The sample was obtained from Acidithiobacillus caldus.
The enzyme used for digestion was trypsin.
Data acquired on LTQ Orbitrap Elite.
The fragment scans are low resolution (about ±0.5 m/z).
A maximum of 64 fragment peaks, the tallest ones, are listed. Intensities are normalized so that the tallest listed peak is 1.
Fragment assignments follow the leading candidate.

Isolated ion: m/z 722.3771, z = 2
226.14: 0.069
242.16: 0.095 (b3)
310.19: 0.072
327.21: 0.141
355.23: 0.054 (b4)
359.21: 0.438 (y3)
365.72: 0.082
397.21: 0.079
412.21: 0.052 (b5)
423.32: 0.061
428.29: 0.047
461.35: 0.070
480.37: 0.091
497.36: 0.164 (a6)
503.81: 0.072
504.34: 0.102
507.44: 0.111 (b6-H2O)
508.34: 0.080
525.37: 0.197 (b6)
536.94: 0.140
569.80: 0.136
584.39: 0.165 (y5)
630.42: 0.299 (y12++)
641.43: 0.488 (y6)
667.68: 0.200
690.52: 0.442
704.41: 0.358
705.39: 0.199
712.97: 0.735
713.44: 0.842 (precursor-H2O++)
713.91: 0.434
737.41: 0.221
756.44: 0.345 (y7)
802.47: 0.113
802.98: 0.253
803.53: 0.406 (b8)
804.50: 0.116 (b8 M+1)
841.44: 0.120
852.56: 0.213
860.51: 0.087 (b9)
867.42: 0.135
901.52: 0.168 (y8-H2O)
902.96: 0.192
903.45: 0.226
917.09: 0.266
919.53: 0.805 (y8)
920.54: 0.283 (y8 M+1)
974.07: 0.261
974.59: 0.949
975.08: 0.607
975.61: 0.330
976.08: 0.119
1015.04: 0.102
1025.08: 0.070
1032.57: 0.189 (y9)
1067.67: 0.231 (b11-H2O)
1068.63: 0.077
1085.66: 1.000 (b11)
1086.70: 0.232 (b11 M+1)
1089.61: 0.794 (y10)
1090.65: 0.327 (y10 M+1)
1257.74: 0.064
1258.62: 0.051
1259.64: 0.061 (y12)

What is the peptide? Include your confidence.
LAGLGLYDGPQPKD
Est. probability: 0.99

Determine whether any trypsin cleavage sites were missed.
1 found, after K13.

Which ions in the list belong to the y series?
y3, y5, y6, y7, y8, y9, y10 and y12.

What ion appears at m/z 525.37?
That's b6 at m/z 525.37, in other words the first 6 residues (LAGLGL), charge 1+.

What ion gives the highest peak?
m/z 1085.66 is identified as b11, representing the first 11 residues (LAGLGLYDGPQ), charge 1+.